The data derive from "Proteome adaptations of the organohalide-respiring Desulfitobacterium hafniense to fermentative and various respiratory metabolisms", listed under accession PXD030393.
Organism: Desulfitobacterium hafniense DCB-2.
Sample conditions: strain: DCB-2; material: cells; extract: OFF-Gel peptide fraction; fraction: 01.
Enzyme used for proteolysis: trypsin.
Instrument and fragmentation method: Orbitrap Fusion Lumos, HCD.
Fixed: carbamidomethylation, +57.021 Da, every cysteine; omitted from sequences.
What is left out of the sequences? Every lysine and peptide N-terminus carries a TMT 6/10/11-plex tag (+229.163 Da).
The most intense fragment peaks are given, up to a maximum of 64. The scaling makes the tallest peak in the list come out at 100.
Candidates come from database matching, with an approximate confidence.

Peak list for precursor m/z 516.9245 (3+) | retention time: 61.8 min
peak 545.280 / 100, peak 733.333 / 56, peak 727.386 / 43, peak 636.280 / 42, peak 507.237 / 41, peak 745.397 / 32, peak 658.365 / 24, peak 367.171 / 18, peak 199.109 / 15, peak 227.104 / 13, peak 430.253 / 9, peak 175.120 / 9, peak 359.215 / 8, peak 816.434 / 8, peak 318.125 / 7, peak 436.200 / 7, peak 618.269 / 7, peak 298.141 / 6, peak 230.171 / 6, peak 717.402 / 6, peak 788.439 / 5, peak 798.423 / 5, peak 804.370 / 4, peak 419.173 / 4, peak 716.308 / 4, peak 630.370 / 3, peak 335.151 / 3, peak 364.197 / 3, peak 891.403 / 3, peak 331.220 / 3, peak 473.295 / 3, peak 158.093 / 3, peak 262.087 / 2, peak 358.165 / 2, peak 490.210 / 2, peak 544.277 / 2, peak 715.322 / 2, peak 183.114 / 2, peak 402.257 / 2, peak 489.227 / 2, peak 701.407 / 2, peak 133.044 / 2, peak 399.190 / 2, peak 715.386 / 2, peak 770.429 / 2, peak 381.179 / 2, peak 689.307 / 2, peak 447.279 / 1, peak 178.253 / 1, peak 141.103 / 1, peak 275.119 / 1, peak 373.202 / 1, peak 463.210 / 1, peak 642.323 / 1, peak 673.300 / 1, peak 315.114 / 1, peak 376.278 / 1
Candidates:
1. EADISAPEATCR, 0.99
Formula: C60[13C]4H106N17[15N]O24S; Precursor mass error: +4.1 ppm; Explained intensity: 94%; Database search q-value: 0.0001; Taxon: Desulfitobacterium hafniense; Precursor neutral mass: 1547.752 Da
Matched peaks: 175.12 (y(1)), 335.15 (y(2)), 436.20 (y(3)), 507.24 (y(4)), 636.28 (y(5)), 733.33 (y(6)), 367.17 (y(6)++), 804.37 (y(7)), 891.40 (y(8)), 359.22 (b(1)), 430.25 (b(2)), 545.28 (b(3)), 658.37 (b(4)), 745.40 (b(5)), 816.43 (b(6)), 158.09 (y(1)-NH3), 318.13 (y(2)-NH3), 419.17 (y(3)-NH3), 489.23 (y(4)-H2O), 490.21 (y(4)-NH3), 618.27 (y(5)-H2O), 715.32 (y(6)-H2O), 716.31 (y(6)-NH3), 358.17 (y(6)-H2O++), 727.39 (b(5)-H2O), 798.42 (b(6)-H2O), 331.22 (a(1)), 402.26 (a(2)), 630.37 (a(4)), 717.40 (a(5)), 788.44 (a(6)), 199.11 (internal PE-CO), 227.10 (internal PE), 262.09 (internal TC), 298.14 (internal APE), 399.19 (internal PEAT), 133.04 (imm(C(cam))), 230.17 (whole tag)